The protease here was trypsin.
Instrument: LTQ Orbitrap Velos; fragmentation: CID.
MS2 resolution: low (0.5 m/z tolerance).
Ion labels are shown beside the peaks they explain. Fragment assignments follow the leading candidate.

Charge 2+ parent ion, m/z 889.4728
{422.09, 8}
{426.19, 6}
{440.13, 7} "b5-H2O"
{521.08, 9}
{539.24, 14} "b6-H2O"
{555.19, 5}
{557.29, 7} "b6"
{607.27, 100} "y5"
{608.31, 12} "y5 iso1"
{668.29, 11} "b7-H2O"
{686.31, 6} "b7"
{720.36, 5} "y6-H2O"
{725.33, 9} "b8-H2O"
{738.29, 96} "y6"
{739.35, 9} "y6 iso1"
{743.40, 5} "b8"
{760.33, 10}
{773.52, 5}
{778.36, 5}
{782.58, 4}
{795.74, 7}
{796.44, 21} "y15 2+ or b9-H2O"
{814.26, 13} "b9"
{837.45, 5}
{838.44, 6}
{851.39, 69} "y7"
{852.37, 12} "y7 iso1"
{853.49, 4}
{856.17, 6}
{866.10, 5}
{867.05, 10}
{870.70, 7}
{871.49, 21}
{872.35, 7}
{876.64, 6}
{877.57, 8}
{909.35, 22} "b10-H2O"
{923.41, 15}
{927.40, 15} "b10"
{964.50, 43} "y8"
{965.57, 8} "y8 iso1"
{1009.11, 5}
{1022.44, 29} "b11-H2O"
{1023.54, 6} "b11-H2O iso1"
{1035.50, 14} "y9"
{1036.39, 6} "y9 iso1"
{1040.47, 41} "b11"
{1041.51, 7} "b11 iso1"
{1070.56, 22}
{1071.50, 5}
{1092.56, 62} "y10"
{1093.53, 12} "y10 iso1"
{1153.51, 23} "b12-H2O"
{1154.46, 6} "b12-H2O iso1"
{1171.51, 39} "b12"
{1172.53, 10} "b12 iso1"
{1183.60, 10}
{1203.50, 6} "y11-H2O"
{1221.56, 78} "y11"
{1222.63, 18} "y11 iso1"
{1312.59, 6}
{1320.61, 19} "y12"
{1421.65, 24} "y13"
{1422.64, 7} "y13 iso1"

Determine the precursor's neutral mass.
Using (m/z − 1.00728) × 2, the mass is 1776.931 Da.

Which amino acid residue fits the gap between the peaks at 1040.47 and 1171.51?
The gap is 131.04, which matches methionine (M), residue mass 131.04.

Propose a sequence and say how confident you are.
1) EGGITVEGAILMPSYIK | almost certain, 99%

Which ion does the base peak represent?
m/z: 607.27 | Ion: y5 | Description: the last 5 residues (PSYIK), charge 1+

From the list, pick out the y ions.
y5, y6, y7, y8, y9, y10, y11, y12 and y13.

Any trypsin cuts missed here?
No, none.